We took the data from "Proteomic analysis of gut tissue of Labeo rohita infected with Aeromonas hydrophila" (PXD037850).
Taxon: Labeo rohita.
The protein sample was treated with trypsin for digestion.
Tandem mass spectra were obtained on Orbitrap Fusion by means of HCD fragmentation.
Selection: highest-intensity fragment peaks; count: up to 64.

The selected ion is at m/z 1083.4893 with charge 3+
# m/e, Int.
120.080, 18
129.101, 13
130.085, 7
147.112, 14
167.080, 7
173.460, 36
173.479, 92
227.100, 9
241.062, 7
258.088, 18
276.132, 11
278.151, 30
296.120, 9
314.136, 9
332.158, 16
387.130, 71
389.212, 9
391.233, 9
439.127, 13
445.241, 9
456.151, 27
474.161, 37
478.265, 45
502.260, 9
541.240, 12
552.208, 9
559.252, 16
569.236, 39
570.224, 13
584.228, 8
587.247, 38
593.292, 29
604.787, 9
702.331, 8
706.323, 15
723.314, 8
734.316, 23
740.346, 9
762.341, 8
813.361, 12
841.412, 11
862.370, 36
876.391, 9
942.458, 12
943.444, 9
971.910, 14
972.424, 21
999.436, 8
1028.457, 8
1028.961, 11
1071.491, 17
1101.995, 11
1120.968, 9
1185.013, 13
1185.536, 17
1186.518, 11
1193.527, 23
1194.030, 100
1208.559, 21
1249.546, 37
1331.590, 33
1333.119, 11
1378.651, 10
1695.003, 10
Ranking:
#1 C(cam)PESLFQPSFLGMESC(cam)GIHETTFN(deam)SIMK (near certain)
Modified residues: carbamidomethylation on C1, carbamidomethylation on C16 and deamidation on N24
Monoisotopic mass: 3247.4334 Da
Error: +3.9 ppm
Matched intensity: 74%
Backbone bonds with an ion: 21 of 27
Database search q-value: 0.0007
Neutral mass: 3247.446 Da
Order not fixed by the main ion series: C1-P2, P8-S9, G12-E14, S15-C16, G17-I18
Peak annotations: 120.080 (imm(F)), 129.101 (y1-H2O), 130.085 (y1-NH3), 147.112 (y1), 227.100 (internal PE), 258.088 (b2), 276.132 (internal FQ), 278.151 (y2), 332.158 (internal PSF), 387.130 (b3), 389.212 (internal LFQ), 391.233 (y3), 445.241 (internal PSFL), 456.151 (b4-H2O), 474.161 (b4), 478.265 (y4), 502.260 (internal PSFLG), 559.252 (a5), 569.236 (b5-H2O), 587.247 (b5), 593.292 (y5), 604.787 (y10++), 706.323 (a6), 734.316 (b6), 740.346 (y6), 813.361 (y14++), 841.412 (y7), 862.370 (b7), 942.458 (y8), 971.910 (y17++), 1028.457 (y18++), 1028.961 (y18++ isotope), 1071.491 (y9), 1101.995 (y19++), 1185.013 (y21-H2O++), 1185.536 (y21-NH3++), 1193.527 (b10), 1194.030 (y21++), 1208.559 (y10), 1249.546 (y22-NH3++), 1331.590 (y23++), 1378.651 (y12)